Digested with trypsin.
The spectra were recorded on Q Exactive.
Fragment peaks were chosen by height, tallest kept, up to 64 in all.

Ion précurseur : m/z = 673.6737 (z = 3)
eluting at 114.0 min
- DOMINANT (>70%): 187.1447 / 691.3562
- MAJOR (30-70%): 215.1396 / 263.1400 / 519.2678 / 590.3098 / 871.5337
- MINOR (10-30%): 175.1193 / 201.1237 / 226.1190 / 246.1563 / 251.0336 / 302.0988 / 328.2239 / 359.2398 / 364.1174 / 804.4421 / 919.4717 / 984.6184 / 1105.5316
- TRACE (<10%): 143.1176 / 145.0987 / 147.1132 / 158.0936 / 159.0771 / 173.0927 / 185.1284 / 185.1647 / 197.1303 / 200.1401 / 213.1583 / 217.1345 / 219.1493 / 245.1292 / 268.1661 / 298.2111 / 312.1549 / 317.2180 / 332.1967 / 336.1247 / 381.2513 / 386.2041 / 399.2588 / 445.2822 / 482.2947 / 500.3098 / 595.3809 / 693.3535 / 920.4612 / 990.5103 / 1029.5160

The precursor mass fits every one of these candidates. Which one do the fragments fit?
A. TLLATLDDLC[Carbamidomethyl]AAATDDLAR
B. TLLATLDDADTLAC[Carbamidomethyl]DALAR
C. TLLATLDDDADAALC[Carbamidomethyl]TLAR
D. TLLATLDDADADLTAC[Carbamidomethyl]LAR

The answer is D. Matched fragment ions of the b and y series: 7 for A, 10 for B, 10 for C and 15 for D.

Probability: 0.99
Peaks accounted for: 691.3562 is y6, 187.1447 is a2, 215.1396 is b2, 590.3098 is y5, 519.2678 is y4, 804.4421 is y7, 175.1193 is y1, 246.1563 is y2, 328.2239 is b3, 919.4717 is y8, 359.2398 is y3, 302.0988 is int(DDA), 1105.5316 is y10, 185.1284 is int(LA), 990.5103 is y9, 399.2588 is b4, 1029.5160 is b10, 381.2513 is b4-H2O, 173.0927 is int(AT), 145.0987 is int(AT-CO), 482.2947 is b5-H2O, 595.3809 is b6-H2O, 298.2111 is int(LLA), 158.0936 is y1-NH3, 500.3098 is b5, 197.1303 is b2-H2O